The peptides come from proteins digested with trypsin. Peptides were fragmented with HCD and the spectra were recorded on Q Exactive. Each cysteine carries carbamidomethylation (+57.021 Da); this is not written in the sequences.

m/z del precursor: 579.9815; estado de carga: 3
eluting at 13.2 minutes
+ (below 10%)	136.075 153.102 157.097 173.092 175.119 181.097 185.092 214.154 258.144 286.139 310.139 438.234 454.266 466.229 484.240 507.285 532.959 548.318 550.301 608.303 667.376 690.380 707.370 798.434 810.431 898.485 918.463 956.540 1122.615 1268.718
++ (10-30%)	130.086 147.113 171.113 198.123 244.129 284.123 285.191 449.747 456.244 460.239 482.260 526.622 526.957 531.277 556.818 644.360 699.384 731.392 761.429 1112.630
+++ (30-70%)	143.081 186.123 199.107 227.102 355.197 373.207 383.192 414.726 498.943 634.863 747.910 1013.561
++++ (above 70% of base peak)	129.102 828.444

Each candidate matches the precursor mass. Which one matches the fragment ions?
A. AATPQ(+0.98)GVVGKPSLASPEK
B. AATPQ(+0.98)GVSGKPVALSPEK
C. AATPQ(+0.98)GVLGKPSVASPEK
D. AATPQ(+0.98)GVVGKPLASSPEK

Answer: A, AATPQ(+0.98)GVVGKPSLASPEK. Number of matched b and y ions: 20 for A, 13 for B, 13 for C and 18 for D.

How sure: 99%
Explained peaks:
147.113,y(1)
373.207,y(3)
460.239,y(4)
531.277,y(5)
644.360,y(6)
731.392,y(7)
828.444,y(8)
414.726,y(8) 2+
956.540,y(9)
1013.561,y(10)
507.285,y(10) 2+
1112.630,y(11)
556.818,y(11) 2+
1268.718,y(13)
634.863,y(13) 2+
699.384,y(14) 2+
747.910,y(15) 2+
498.943,y(15) 3+
798.434,y(16) 2+
143.081,b(2)
244.129,b(3)
129.102,y(1)-H2O
130.086,y(1)-NH3
258.144,y(2)-H2O
355.197,y(3)-H2O
810.431,y(8)-H2O
690.380,y(14)-H2O 2+
608.303,b(7)-H2O
707.370,b(8)-H2O
157.097,internal GV
171.113,internal TP-CO
173.092,internal AT
181.097,internal TP-H2O
185.092,internal PS
186.123,internal GK
199.107,internal TP
227.102,internal PQ(+0.98)
284.123,internal PQ(+0.98)G
285.191,internal VGK
286.139,internal Q(+0.98)GV
383.192,internal PQ(+0.98)GV
456.244,internal PSLAS
482.260,internal PQ(+0.98)GVV